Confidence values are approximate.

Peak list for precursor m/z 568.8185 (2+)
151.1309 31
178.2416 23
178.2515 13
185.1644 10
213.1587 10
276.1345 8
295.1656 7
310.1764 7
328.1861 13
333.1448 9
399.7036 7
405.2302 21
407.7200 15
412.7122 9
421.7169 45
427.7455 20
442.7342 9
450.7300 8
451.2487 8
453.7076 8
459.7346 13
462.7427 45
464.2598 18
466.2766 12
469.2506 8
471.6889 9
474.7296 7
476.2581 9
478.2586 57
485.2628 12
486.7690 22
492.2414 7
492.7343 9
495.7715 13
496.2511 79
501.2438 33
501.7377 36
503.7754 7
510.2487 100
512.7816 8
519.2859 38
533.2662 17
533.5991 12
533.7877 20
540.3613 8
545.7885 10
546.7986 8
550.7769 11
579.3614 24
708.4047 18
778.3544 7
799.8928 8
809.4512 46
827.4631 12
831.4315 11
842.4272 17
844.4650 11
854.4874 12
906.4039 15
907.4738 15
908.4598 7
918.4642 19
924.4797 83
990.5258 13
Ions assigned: 185.1644 -> a2+; 213.1587 -> b2+; 310.1764 -> y2+; 328.1861 -> b3+; 405.2302 -> y6++; 462.7427 -> y7++; 466.2766 -> y3+; 495.7715 -> b8++; 519.2859 -> y8++; 579.3614 -> y4+; 708.4047 -> y5+; 809.4512 -> y6+; 827.4631 -> b7+; 924.4797 -> y7+; 990.5258 -> b8+
Matches:
1. VLDTELRYK [0.99]
Formula: C51H85N13O16 | Theoretical neutral mass: 1135.6237 Da | Error: -1.1 ppm | Explained intensity: 30% | Bonds covered: 8 of 8 | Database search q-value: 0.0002 | Species: Homo sapiens | Neutral mass: 1135.622 Da | Order taken from the database: none

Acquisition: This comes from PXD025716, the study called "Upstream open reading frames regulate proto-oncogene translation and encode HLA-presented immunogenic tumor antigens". Material from Homo sapiens was analysed. HLA class I immunoaffinity purification with pan-HLA antibody W6/32 from CD34-enriched progenitor cells; peptides separated on 25 cm PepMap nano-LC column, 90 min gradient, Orbitrap Fusion Lumos, data-dependent top-speed CID, m/z 400–650. Experimental condition: material: CD34-enriched hematopoietic progenitor cells from mobilized blood; clinical group: benign (no hematological malignancy); extract: HLA class I peptides (W6/32 immunoaffinity); method: nano-LC-MS/MS, Orbitrap Fusion Lumos, CID, positive. Sample preparation did not include digestion with a protease. Fragmentation technique: CID.